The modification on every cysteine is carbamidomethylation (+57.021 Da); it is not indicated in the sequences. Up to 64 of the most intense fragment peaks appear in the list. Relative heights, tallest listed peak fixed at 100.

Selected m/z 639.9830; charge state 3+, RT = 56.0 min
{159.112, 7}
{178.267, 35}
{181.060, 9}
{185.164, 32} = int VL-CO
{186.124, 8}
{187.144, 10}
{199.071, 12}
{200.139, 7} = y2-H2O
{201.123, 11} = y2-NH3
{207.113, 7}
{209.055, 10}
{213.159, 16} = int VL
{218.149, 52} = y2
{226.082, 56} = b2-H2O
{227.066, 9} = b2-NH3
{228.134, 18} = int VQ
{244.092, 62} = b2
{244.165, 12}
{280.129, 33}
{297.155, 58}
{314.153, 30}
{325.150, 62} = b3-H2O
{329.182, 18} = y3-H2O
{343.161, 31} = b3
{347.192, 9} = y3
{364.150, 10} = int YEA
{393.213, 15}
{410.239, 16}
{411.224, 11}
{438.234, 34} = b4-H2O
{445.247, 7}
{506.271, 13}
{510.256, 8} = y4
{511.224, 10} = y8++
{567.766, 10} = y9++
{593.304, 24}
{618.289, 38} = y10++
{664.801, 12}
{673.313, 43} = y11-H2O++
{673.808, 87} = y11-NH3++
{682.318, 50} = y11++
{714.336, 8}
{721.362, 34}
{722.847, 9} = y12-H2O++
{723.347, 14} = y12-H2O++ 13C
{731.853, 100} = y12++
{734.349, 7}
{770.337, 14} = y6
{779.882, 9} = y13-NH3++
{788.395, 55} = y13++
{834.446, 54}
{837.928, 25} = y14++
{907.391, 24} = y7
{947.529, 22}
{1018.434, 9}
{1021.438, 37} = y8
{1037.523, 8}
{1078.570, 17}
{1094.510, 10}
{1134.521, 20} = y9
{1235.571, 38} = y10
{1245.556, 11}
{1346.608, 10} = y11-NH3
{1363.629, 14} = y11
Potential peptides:
1. ENVLVQTLNHEMYEAK - 99%
Elemental formula: C83H132N22O28S
Calculated mass: 1916.9302 Da
Bonds covered: 12 of 15
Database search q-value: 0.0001
Observed mass: 1916.927 Da
Residues whose order the peaks leave open: E1-N2, E11-M12, A15-K16

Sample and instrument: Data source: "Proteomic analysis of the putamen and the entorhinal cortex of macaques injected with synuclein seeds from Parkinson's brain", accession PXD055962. Sample conditions: organism: Papio (baboon). The protease here was trypsin. Note that the data were acquired on Orbitrap Fusion Lumos with HCD fragmentation.